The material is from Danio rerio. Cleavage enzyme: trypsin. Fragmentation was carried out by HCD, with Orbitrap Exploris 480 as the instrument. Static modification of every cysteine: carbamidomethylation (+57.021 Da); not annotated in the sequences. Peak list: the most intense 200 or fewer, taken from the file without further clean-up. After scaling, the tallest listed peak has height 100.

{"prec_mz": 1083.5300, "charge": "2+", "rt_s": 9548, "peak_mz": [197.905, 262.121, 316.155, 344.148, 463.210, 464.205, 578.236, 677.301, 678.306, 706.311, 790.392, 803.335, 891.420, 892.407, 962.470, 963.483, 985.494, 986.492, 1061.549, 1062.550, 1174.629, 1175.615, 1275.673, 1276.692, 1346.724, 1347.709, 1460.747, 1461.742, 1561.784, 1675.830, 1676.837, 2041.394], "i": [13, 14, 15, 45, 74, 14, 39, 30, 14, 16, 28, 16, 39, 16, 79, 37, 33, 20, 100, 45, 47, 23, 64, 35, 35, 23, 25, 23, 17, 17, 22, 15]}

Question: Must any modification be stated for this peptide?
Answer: No.

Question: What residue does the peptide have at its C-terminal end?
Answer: R, arginine.

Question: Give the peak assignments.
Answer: y_4 = 463.21, y_5 +D = 578.24, y_6 +V = 677.30, y_7 +L = 790.39, y_8 +T = 891.42, y_9 +A = 962.47, y_10 +V = 1061.55, y_11 +I = 1174.63, y_12 +T = 1275.67, y_13 +A = 1346.72, y_14 +N = 1460.75, y_15 +T = 1561.78, y_16 +N = 1675.83, b_3 +DDL = 344.15, b_6 +FNT = 706.31, b_7-17 = 803.34, a_3 = 316.16, a_6 = 678.31, internal FN = 262.12, y_10 M+1 = 1062.55, y_14 M+1 = 1461.74, y_16 M+1 = 1676.84

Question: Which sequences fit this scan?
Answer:
  DDLFNTNATIVATLVDGCAR: confident, 99%